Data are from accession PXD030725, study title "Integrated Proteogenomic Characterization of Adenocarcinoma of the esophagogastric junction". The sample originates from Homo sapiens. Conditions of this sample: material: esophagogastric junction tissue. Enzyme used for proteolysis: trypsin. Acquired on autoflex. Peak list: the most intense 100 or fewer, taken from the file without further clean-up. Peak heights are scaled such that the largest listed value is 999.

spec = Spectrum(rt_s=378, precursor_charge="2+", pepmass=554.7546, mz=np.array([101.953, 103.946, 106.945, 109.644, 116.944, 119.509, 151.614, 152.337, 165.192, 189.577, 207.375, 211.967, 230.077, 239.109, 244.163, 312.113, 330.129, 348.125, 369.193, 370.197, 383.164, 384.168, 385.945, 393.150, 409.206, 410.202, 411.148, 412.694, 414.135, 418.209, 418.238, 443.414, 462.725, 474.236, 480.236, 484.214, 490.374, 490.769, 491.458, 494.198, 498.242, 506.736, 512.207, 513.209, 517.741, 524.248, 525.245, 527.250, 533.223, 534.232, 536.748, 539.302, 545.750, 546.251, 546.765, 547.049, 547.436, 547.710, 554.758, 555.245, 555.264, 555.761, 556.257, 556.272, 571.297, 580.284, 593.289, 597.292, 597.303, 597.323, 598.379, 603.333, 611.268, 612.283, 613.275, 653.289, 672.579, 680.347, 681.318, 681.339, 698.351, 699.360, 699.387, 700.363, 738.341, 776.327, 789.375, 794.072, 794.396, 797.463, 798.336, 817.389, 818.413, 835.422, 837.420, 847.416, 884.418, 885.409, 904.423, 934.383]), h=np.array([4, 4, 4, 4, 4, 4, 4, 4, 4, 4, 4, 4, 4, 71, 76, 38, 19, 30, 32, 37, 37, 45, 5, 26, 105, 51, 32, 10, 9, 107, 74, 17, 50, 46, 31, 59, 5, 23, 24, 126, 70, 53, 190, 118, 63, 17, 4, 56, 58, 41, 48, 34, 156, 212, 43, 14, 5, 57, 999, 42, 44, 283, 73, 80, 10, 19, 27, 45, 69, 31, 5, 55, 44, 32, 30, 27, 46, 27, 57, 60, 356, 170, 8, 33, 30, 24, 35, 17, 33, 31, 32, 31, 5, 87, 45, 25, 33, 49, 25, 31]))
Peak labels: {"554.758": "precursor++", "698.351": "y6", "546.251": "precursor-NH3++", "512.207": "b5", "699.360": "y6 isotope", "545.750": "precursor-H2O++", "494.198": "b5-H2O", "513.209": "b5 isotope", "418.209": "y7++", "409.206": "y7-H2O++", "835.422": "y7", "498.242": "y4", "597.303": "y5", "517.741": "y9-NH3++", "681.339": "y6-NH3", "484.214": "a5", "611.268": "b6", "555.264": "precursor++ isotope", "700.363": "y6 2nd isotope", "369.193": "y3", "480.236": "y4-H2O", "934.383": "b9", "817.389": "y7-H2O", "680.347": "y6-H2O", "393.150": "b4-H2O", "580.284": "y5-NH3"}
Candidate peptides:
- GSEHTVEGHR [firm]
Formula: C44H69N17O17
Backbone bonds with an ion: 6 of 9
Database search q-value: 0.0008